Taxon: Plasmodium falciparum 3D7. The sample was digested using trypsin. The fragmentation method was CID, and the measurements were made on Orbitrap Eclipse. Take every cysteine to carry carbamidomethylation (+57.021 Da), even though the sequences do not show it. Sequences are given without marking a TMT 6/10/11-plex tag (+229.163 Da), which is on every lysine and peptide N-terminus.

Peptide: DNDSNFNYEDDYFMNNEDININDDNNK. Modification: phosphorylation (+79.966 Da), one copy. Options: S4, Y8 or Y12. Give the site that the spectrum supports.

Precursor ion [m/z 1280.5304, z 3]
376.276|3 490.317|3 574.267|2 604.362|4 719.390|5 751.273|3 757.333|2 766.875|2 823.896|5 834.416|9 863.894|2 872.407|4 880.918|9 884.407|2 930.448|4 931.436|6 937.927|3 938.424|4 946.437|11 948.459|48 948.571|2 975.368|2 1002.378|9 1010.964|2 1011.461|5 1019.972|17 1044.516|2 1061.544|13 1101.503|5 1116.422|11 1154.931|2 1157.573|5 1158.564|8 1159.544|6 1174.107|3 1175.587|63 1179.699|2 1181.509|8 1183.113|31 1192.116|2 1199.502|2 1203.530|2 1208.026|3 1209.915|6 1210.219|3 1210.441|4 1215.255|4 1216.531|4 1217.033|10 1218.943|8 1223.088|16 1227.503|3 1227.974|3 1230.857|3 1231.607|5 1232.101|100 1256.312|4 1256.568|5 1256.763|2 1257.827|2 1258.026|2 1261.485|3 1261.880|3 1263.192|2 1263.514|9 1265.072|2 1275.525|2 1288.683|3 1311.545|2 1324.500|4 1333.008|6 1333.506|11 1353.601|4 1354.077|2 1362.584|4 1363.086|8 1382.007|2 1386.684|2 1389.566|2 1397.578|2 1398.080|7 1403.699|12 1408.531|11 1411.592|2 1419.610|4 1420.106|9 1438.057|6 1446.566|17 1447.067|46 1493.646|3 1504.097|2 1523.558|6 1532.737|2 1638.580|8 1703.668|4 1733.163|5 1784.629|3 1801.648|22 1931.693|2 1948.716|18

S4 accounts for b6 at 1002.378, b7 at 1116.422 and y20²⁺ at 1362.584, which Y8 cannot do. Agreement with b6 at 1002.378, b7 at 1116.422 and b9 at 1408.531 is found for S4 but not for Y12. The modification is located at S4, i.e. DNDS(ph)NFNYEDDYFMNNEDININDDNNK.

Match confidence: high, 99%
Fragment matches: 376.276 y1 | 490.317 y2 | 574.267 b3 | 604.362 y3 | 719.390 y4 | 757.333 b5-H3PO4 | 766.875 y11²⁺ | 823.896 y12²⁺ | 834.416 y5 | 872.407 y13-NH3²⁺ | 880.918 y13²⁺ | 930.448 y6-H2O | 931.436 y6-NH3 | 937.927 y14-NH3²⁺ | 938.424 y14-NH3²⁺ iso1 | 946.437 y14²⁺ | 948.459 y6 | 1002.378 b6 | 1010.964 y15-H2O²⁺ | 1011.461 y15-NH3²⁺ | 1019.972 y15²⁺ | 1044.516 y7-NH3 | 1061.544 y7 | 1101.503 y16²⁺ | 1116.422 b7 | 1157.573 y8-H2O | 1158.564 y8-NH3 | 1175.587 y8 | 1181.509 b8-H3PO4 | 1208.026 y18-NH3²⁺ | 1216.531 y18²⁺ | 1217.033 y18²⁺ iso1 | 1261.485 b8-H2O | 1354.077 y20-NH3²⁺ | 1362.584 y20²⁺ | 1363.086 y20²⁺ iso1 | 1386.684 y10-NH3 | 1403.699 y10 | 1408.531 b9 | 1419.610 y21²⁺ | 1420.106 y21²⁺ iso1 | 1523.558 b10 | 1532.737 y11 | 1638.580 b11 | 1703.668 b12-H3PO4 | 1784.629 b12-NH3 | 1801.648 b12 | 1931.693 b13-NH3 | 1948.716 b13